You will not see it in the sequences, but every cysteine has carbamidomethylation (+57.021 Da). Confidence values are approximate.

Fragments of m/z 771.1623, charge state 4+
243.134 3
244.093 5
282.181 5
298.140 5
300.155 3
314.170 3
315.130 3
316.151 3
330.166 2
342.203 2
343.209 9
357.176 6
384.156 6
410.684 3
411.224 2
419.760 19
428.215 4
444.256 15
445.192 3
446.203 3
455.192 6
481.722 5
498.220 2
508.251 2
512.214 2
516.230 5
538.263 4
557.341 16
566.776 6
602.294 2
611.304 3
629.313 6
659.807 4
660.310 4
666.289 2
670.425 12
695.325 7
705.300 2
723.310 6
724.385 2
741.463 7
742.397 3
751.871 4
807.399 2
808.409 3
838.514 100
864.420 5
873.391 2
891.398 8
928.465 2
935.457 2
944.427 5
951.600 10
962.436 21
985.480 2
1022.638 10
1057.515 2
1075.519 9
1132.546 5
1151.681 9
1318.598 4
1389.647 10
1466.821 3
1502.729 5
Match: YGYAGPGGPAALGADALLDSLEALPALLTPAR
Chance of being right: 0.99
Alternatives: none in contention
Modifications: none
Calculated mass: 3080.6183 Da
Precursor error: +0.6 ppm
Intensity explained: 81%
Cleavages seen: 22 of 31
Protein match: Phosphoglycolate phosphatase, chromosomal (cbbZC, P40852)
Taxon: Cupriavidus necator
Precursor neutral mass: 3080.620 Da
Order not fixed by the main ion series: Y1-Y3, P6-G7, P9-A10, A14-D15, D19-L21, P30-R32
What each peak is: 343.209 y3; 444.256 y4; 557.341 y5; 670.425 y6; 741.463 y7; 838.514 y8; 419.760 y8^2; 951.600 y9; 1022.638 y10; 1151.681 y11; 1466.821 y14; 384.156 b3; 455.192 b4; 512.214 b5; 666.289 b7; 723.310 b8; 891.398 b10; 962.436 b11; 1075.519 b12; 1132.546 b13; 1318.598 b15; 1389.647 b16; 1502.729 b17; 705.300 b8-H2O; 873.391 b10-H2O; 944.427 b11-H2O; 1057.515 b12-H2O; 243.134 internal LE; 244.093 internal GAD; 282.181 internal ALP; 298.140 internal LDS-H2O; 300.155 internal DAL; 314.170 internal LEA; 315.130 internal GADA; 316.151 internal LDS; 330.166 internal SLE; 342.203 internal LLD; 357.176 internal LGAD; 411.224 internal EALP; 445.192 internal DSLE

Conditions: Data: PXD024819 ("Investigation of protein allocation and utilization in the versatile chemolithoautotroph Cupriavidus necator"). In terms of species, the sample is from Cupriavidus necator H16. Bead-beating lysis in urea/TEAB, DTT reduction, chloroacetamide alkylation, Lys-C and trypsin digestion, SPE cleanup; nanoLC C18 (50 cm) 90 min gradient on Q Exactive HF, data-dependent top-8 acquisition, label-free. Sample details: strain: H16 (DSM 428); genome: GCA_000009285.2; material: whole cells; setting: chemostat steady state; medium: minimal medium, ammonium limitation (fructose carbon source); dilution rate: 0.25 per hour. Protein digestion was performed with trypsin. Fragment spectra were generated by HCD and measured on Q Exactive HF.